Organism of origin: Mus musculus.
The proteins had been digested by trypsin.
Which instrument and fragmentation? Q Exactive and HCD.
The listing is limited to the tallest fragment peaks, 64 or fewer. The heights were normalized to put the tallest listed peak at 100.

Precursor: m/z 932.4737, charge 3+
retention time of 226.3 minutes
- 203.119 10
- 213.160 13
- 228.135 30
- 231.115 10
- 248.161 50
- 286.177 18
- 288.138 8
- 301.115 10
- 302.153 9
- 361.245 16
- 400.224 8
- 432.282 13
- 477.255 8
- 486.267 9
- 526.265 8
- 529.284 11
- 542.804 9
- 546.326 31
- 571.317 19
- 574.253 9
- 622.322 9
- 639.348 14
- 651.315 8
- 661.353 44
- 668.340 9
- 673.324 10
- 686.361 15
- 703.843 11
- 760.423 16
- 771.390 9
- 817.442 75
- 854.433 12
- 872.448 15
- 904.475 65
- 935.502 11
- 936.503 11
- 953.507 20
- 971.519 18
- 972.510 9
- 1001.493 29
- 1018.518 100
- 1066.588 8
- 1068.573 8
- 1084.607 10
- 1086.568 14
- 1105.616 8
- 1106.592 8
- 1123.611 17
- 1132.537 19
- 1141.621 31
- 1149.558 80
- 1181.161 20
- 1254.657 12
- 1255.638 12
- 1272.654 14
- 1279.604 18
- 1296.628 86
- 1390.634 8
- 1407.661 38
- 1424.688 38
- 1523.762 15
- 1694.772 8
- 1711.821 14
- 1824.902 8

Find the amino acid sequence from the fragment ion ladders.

Precursor: m/z 932.4737; charge: 3+; neutral mass: 2794.399 Da.

Reading the y ions from the C-terminus, with water plus a proton (19.018) as the start:
y2 248.161: +229.143 = a gap (could be K + T, in either order)
y3 361.245: +113.084 = L/I
y4 432.282: +71.037 = A
y5 546.326: +114.044 = N
y6 661.353: +115.027 = D
y7 760.423: +99.070 = V
y8 817.442: +57.019 = G
y9 904.475: +87.033 = S
y10 1018.518: +114.043 = N
y11 1149.558: +131.040 = M
y12 1296.628: +147.070 = F
y13 1424.688: +128.060 = Q
y14 1523.762: +99.074 = V
y16 1711.821: +188.059 = a gap (could be G + M, in either order)
y17 1824.902: +113.081 = L/I
From the final y ion to the full peptide (MH+): 970.50 = an unresolved gap

b ions, from the N-terminus, starting at a proton (1.007):
b 286.177: +285.170 = an unresolved gap
b 400.224: +114.047 = N
b 872.448: +472.224 = an unresolved gap
b 971.519: +99.071 = V
b 1084.607: +113.088 = L/I
b 1141.621: +57.014 = G
b 1272.654: +131.033 = M

Result: <285.170>N<472.224>VLGMVQFMNSGVDNAL<229.143>, incomplete where a mass is shown. I and L are not distinguished.

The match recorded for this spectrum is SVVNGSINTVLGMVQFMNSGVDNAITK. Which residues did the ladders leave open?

285.170 Da is SVV, whose residues add up to 285.169.
472.224 Da is GSINT, whose residues add up to 472.228.
229.143 Da is TK, whose residues add up to 229.143.
The peptide's calculated mass is 2794.399 Da.

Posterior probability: 99%
Identified fragments:
213.160 → int(VL)
228.135 → int(IN)
231.115 → int(MV)
248.161 → y2
286.177 → b3
288.138 → int(GMV)
301.115 → int(DNA)
302.153 → int(LGM)
361.245 → y3
400.224 → b4
432.282 → y4
526.265 → b6-H2O
546.326 → y5
639.348 → b7-H2O
661.353 → y6
703.843 → y13-H2O 2+
760.423 → y7
817.442 → y8
854.433 → b9-H2O
872.448 → b9
904.475 → y9
953.507 → b10-H2O
971.519 → b10
1001.493 → y10-NH3
1018.518 → y10
1066.588 → b11-H2O
1084.607 → b11
1123.611 → b12-H2O
1132.537 → y11-NH3
1141.621 → b12
1149.558 → y11
1254.657 → b13-H2O
1272.654 → b13
1279.604 → y12-NH3
1296.628 → y12
1407.661 → y13-NH3
1424.688 → y13
1523.762 → y14
1711.821 → y16
1824.902 → y17